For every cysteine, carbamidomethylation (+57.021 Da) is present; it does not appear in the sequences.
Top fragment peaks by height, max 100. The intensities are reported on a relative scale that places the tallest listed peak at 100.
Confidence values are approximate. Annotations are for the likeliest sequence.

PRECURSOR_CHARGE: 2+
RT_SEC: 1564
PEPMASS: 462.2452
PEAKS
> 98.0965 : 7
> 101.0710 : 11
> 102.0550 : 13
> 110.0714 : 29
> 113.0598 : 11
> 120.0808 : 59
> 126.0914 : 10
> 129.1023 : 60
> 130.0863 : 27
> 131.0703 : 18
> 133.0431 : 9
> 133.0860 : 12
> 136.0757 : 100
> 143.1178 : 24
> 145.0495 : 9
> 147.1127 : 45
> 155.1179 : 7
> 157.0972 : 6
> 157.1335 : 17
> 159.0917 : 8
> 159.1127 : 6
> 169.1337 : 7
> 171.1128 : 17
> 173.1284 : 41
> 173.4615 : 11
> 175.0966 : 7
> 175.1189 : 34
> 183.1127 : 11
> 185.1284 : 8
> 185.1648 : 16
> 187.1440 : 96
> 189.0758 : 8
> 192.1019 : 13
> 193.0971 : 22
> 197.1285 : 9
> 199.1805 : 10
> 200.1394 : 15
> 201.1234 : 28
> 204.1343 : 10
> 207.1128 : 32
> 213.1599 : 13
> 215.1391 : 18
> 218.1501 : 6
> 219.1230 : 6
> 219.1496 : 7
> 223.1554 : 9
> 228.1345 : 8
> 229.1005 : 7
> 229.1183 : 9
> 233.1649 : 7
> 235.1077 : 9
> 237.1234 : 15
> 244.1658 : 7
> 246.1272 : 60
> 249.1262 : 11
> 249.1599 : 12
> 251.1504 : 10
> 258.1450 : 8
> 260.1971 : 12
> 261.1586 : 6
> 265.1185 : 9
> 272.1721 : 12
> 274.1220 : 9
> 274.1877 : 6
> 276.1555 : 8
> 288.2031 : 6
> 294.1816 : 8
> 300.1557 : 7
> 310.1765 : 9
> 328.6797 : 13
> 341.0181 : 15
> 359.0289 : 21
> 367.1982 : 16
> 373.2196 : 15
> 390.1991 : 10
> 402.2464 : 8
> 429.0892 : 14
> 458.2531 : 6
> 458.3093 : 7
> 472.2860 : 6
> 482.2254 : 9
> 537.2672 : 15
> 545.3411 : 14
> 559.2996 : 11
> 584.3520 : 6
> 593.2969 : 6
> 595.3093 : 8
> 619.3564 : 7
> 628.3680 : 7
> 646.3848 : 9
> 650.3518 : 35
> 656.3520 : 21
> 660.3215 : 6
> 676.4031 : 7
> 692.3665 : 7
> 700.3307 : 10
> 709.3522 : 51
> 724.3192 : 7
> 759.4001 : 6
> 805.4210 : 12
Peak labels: y1 +K (147.11), y2 +Y (310.18), y3 +G (367.20), y4 +D (482.23), y5 +L (595.31), y6 +N (709.35), b2 +TL (215.14), y1-H2O (129.10), y1-NH3 (130.09), b2-H2O (197.13), a2 (187.14), imm. Y (136.08)
Suggested sequence: TLNLDGYK [almost certain, 99%]
Monoisotopic mass: 922.4760 Da; Intensity explained: 28%; Bonds covered: 6 of 7

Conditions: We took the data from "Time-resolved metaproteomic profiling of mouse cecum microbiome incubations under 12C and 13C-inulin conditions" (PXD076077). Proteins were proteolysed with trypsin. Note that the data were acquired on Orbitrap Fusion with HCD fragmentation.